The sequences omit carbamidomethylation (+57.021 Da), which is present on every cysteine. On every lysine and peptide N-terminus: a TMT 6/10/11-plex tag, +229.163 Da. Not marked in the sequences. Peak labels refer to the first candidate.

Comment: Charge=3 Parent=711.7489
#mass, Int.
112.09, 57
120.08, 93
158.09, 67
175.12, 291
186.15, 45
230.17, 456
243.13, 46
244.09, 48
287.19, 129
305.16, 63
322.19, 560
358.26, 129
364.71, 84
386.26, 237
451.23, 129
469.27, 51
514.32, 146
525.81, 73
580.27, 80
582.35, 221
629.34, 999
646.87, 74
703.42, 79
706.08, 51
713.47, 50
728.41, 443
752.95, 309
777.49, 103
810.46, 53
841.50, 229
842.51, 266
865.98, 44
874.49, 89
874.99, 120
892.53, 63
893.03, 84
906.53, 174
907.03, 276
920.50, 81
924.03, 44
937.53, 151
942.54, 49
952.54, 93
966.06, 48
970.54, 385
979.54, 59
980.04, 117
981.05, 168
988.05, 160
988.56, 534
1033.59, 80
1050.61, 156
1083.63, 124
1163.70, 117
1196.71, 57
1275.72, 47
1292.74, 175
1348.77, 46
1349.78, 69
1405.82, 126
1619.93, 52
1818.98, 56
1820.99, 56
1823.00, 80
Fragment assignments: y(1) at 175.12; y(2) at 322.19; y(3) at 451.23; y(4) at 580.27; y(5) at 937.53; y(5)(2+) at 469.27; y(6) at 1050.61; y(6)(2+) at 525.81; y(7) at 1163.70; y(7)(2+) at 582.35; y(8) at 1292.74; y(8)(2+) at 646.87; y(9) at 1405.82; y(9)(2+) at 703.42; y(10)(2+) at 752.95; y(11) at 1619.93; y(11)(2+) at 810.46; y(12)(2+) at 874.49; y(13)(2+) at 924.03; b(1) at 287.19; b(2) at 386.26; b(3) at 514.32; b(4) at 629.34; b(5) at 728.41; b(6) at 841.50; b(7) at 970.54; b(8) at 1083.63; b(9) at 1196.71; b(10)(2+) at 777.49; b(12)(2+) at 906.53; y(1)-NH3 at 158.09; y(2)-NH3 at 305.16; y(5)-NH3 at 920.50; y(6)-NH3 at 1033.59; y(8)-NH3 at 1275.72; y(12)-NH3(2+) at 865.98; a(2) at 358.26; a(7) at 942.54; internal LE at 243.13; internal QD at 244.09; internal EILK at 713.47; immonium R-NH3 at 112.09; immonium F at 120.08; whole tag at 230.17; y(12)(2+) iso1 at 874.99; b(12)(2+) iso1 at 907.03
Suggested sequence: GVQDVLEILKEEFR
Probability: 99%
Chemical formula: C91[13C]8H163N21[15N]2O28
Monoisotopic mass: 2132.2247 Da
Mass error: +0.1 ppm
Share of listed intensity explained: 78%
Cleavages seen: 13 of 13
From protein: 2-Hydroxyacid oxidase 1 (Hao1, Q9WU19)
Protein's organism: Mus musculus
Measured neutral mass: 2132.225 Da

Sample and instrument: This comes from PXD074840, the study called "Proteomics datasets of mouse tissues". This one is from Mus musculus. Tissue-resolved proteome and N-glycoproteome atlas of adult male and female C57BL/6N mice across many tissues. Each tissue was analysed as a TMT 11-plex set of five males and five females plus a pooled reference. Experimental condition: strain: C57BL/6N; sex: male and female mixed in TMT set. Proteolytic enzyme: trypsin. The instrument was Orbitrap Exploris 240, and the fragmentation method was HCD.